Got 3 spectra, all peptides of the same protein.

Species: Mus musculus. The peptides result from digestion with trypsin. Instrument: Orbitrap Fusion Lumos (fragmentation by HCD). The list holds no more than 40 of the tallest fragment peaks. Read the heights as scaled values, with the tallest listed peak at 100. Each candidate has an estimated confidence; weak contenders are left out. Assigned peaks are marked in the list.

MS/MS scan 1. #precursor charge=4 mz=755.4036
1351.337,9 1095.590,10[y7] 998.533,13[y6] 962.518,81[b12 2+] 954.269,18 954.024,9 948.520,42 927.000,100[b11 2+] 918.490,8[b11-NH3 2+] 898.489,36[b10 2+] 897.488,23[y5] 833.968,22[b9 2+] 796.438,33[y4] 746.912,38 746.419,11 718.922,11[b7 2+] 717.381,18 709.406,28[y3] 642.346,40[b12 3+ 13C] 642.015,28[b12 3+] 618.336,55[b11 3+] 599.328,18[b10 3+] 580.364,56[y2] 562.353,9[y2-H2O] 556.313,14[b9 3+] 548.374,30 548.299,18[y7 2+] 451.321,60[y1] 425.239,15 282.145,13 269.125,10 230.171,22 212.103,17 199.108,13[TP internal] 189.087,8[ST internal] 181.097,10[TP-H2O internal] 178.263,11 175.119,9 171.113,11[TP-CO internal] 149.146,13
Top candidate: (+304.21)-RK(+304.21)ESTPETEEGAPTTSEEK(+304.21)
Probability: 0.90

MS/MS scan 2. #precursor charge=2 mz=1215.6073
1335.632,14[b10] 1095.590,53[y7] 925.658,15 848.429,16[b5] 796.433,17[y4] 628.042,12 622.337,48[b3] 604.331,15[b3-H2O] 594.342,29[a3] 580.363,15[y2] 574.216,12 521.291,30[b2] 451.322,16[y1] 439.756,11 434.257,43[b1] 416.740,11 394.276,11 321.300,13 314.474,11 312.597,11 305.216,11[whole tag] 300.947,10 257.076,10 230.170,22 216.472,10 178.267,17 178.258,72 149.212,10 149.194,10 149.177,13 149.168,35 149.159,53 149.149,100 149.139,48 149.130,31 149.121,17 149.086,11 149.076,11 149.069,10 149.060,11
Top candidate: (+304.21)-ESTPETEEGAPTTSEEK(+304.21)
Probability: 0.99

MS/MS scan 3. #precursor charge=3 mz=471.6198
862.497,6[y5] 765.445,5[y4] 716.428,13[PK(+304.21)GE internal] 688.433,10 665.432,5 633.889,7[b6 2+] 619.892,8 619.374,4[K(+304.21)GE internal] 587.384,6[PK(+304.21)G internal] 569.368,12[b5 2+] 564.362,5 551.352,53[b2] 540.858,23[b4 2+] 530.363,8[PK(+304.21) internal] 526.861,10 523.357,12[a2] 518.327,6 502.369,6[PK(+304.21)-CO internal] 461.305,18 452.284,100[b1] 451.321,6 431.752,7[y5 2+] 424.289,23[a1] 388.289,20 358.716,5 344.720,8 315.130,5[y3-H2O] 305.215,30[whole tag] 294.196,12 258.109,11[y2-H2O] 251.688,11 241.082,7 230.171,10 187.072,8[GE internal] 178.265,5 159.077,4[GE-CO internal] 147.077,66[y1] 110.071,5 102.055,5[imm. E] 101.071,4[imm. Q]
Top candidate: (+304.21)-FVPK(+304.21)GEQ
Probability: 0.99

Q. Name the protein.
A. Small muscular protein (Smpx, Q9DC77).

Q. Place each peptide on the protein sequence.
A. RKESTPETEEGAPTTSEEK (33-51), ESTPETEEGAPTTSEEK (35-51), FVPKGEQ (79-85).

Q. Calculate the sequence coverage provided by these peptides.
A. Of the 85 residues in the protein, the peptides cover 26, or 31%.